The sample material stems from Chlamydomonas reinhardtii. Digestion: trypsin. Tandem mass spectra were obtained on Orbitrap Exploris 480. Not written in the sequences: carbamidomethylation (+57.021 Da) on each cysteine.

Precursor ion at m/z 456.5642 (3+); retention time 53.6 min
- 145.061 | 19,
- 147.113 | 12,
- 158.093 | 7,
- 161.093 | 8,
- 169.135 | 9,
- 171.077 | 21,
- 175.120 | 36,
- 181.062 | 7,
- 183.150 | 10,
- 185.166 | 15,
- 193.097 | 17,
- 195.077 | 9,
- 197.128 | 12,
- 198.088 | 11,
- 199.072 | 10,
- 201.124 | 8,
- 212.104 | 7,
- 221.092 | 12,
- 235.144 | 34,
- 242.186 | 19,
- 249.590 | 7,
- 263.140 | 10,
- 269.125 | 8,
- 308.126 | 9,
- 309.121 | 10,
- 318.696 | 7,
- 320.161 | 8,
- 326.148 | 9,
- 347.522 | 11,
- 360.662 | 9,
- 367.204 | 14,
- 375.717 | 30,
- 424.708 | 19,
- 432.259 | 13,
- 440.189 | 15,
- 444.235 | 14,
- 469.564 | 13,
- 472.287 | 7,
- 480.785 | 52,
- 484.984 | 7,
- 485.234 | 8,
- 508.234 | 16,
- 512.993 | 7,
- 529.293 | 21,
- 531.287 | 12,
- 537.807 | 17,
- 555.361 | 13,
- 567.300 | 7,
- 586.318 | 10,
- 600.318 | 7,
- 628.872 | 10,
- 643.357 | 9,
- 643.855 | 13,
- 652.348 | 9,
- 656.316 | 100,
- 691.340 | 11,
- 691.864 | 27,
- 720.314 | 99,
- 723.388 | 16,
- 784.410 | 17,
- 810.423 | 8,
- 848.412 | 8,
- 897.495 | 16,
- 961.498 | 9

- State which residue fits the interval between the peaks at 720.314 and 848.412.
  Peak-to-peak difference 128.098; matches lysine (K), residue mass 128.095.

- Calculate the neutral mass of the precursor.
  The neutral mass is 1366.671 Da, from (m/z − 1.00728) × 3.

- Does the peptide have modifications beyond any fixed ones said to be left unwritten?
  Yes. Modification entry: oxidation on M10.

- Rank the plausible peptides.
  SGYVLKPDWM(ox)R - 0.98

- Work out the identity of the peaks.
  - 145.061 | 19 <b(2)>,
- 147.113 | 12 <unassigned>,
- 158.093 | 7 <y(1)-NH3>,
- 161.093 | 8 <unassigned>,
- 169.135 | 9 <unassigned>,
- 171.077 | 21 <unassigned>,
- 175.120 | 36 <y(1)>,
- 181.062 | 7 <unassigned>,
- 183.150 | 10 <unassigned>,
- 185.166 | 15 <unassigned>,
- 193.097 | 17 <unassigned>,
- 195.077 | 9 <unassigned>,
- 197.128 | 12 <unassigned>,
- 198.088 | 11 <unassigned>,
- 199.072 | 10 <unassigned>,
- 201.124 | 8 <unassigned>,
- 212.104 | 7 <unassigned>,
- 221.092 | 12 <unassigned>,
- 235.144 | 34 <unassigned>,
- 242.186 | 19 <unassigned>,
- 249.590 | 7 <unassigned>,
- 263.140 | 10 <unassigned>,
- 269.125 | 8 <unassigned>,
- 308.126 | 9 <b(3)>,
- 309.121 | 10 <unassigned>,
- 318.696 | 7 <unassigned>,
- 320.161 | 8 <GYV internal>,
- 326.148 | 9 <unassigned>,
- 347.522 | 11 <unassigned>,
- 360.662 | 9 <y(5)++>,
- 367.204 | 14 <unassigned>,
- 375.717 | 30 <unassigned>,
- 424.708 | 19 <y(6)++>,
- 432.259 | 13 <unassigned>,
- 440.189 | 15 <unassigned>,
- 444.235 | 14 <y(3)-CH4SO>,
- 469.564 | 13 <unassigned>,
- 472.287 | 7 <unassigned>,
- 480.785 | 52 <unassigned>,
- 484.984 | 7 <unassigned>,
- 485.234 | 8 <unassigned>,
- 508.234 | 16 <y(3)>,
- 512.993 | 7 <unassigned>,
- 529.293 | 21 <unassigned>,
- 531.287 | 12 <unassigned>,
- 537.807 | 17 <unassigned>,
- 555.361 | 13 <unassigned>,
- 567.300 | 7 <unassigned>,
- 586.318 | 10 <unassigned>,
- 600.318 | 7 <unassigned>,
- 628.872 | 10 <unassigned>,
- 643.357 | 9 <unassigned>,
- 643.855 | 13 <unassigned>,
- 652.348 | 9 <unassigned>,
- 656.316 | 100 <y(5)-CH4SO>,
- 691.340 | 11 <unassigned>,
- 691.864 | 27 <unassigned>,
- 720.314 | 99 <y(5)>,
- 723.388 | 16 <unassigned>,
- 784.410 | 17 <y(6)-CH4SO>,
- 810.423 | 8 <unassigned>,
- 848.412 | 8 <y(6)>,
- 897.495 | 16 <y(7)-CH4SO>,
- 961.498 | 9 <y(7)>

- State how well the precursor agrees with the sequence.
  The expected m/z is 456.5641, making the error +0.3 ppm.

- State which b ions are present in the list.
  b2 and b3.

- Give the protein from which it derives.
  Phosphoinositide phospholipase C (plc, I6PEB9), residues 336 to 346.

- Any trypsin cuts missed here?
  Zero missed sites.